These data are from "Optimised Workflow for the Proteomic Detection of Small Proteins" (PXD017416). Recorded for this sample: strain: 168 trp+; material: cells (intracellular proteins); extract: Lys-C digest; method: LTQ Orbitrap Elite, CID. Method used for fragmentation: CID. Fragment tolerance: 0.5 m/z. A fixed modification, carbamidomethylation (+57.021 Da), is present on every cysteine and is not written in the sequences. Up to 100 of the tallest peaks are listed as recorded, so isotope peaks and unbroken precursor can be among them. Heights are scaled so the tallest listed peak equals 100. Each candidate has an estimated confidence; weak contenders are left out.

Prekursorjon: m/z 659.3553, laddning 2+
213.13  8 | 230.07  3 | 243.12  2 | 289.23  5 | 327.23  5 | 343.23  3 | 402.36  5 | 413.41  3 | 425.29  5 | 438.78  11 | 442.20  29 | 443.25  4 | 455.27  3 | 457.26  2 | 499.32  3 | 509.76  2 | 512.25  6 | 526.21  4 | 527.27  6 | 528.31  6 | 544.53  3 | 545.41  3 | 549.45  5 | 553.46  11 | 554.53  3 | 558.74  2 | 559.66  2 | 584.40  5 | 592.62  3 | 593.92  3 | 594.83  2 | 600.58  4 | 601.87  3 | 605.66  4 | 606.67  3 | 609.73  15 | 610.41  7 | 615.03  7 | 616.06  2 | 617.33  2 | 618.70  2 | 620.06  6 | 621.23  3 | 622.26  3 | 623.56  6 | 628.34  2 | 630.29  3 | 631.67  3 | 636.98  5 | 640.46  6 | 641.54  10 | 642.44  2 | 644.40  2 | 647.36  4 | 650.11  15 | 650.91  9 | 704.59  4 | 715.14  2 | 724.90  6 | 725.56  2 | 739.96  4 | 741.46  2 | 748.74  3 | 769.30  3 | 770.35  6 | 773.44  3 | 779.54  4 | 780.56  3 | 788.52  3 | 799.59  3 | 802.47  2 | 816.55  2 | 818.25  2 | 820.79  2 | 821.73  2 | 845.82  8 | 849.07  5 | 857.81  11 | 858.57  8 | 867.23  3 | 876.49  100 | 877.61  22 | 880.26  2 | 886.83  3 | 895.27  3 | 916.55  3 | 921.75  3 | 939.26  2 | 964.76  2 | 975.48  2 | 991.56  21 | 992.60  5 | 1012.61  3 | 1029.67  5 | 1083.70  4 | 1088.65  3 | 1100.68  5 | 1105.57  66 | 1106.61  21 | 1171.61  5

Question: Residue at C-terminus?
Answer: K, lysine.

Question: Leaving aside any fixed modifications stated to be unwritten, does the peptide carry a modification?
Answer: No, none.

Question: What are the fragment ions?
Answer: 213.13 [b2], 289.23 [y3], 327.23 [b3], 402.36 [y4], 425.29 [b4-NH3], 438.78 [y8^2], 442.20 [b4], 443.25 [b4 isotope], 549.45 [y5], 553.46 [y10^2], 609.73 [y11^2], 769.30 [b7], 876.49 [y8], 877.61 [y8 isotope], 991.56 [y9], 992.60 [y9 isotope], 1105.57 [y10], 1106.61 [y10 isotope], 1171.61 [b11]

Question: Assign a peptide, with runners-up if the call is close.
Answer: VLNDPETFLAAK
Confidence: almost certain

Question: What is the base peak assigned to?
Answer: m/z 876.49 is due to y8, that is, the last 8 residues (PETFLAAK), charge 1+.